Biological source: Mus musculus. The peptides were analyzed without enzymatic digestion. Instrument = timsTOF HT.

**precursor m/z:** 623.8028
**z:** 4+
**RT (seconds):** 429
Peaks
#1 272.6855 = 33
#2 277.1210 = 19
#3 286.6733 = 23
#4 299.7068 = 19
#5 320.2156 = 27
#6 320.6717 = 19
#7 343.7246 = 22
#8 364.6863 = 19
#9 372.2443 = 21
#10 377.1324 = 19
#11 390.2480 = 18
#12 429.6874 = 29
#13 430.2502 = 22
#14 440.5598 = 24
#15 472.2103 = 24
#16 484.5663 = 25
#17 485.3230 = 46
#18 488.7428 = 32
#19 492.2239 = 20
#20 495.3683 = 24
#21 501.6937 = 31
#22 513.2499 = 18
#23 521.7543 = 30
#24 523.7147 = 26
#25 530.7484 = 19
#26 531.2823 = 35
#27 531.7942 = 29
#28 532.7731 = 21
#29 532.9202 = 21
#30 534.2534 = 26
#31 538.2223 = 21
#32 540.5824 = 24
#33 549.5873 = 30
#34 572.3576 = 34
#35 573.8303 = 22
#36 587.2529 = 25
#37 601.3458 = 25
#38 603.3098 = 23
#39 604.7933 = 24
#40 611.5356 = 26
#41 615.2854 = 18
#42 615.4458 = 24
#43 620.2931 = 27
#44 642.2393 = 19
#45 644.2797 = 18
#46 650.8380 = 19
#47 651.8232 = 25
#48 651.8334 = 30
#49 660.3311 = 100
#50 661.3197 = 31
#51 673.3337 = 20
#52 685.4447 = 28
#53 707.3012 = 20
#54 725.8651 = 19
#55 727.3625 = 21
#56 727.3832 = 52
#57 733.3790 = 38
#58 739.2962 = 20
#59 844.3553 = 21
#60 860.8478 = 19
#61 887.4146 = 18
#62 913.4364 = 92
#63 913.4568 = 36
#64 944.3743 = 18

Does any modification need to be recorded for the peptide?
No, there is none to report.

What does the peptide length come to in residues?
It has 23 residues.

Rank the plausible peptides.
RSKIISSSSDGSNMEGESSYSKR (99%)

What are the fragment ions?
299.7068	b(5)^2
320.6717	y(5)^2
377.1324	int. SSSD
390.2480	y(3)
430.2502	b(8)^2
440.5598	b(13)^3
485.3230	b(4)
531.2823	b(10)^2
587.2529	y(10)^2
603.3098	b(12)^2
644.2797	y(11)^2
651.8232	b(13)-17^2
660.3311	b(13)^2
685.4447	b(6)
707.3012	y(13)-18^2
725.8651	b(14)^2
727.3832	y(6)
860.8478	y(16)^2
913.4364	y(8)

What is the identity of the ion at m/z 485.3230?
The peak at m/z 485.3230 is assigned to b(4), which represents the first 4 residues (RSKI), charge 1+.

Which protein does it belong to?
Seminal vesicle secretory protein 4 (Svs4, P18419), residues 80 to 102.

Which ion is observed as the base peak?
Peak at m/z 660.3311, assigned b(13)^2: the first 13 residues (RSKIISSSSDGSN), charge 2+.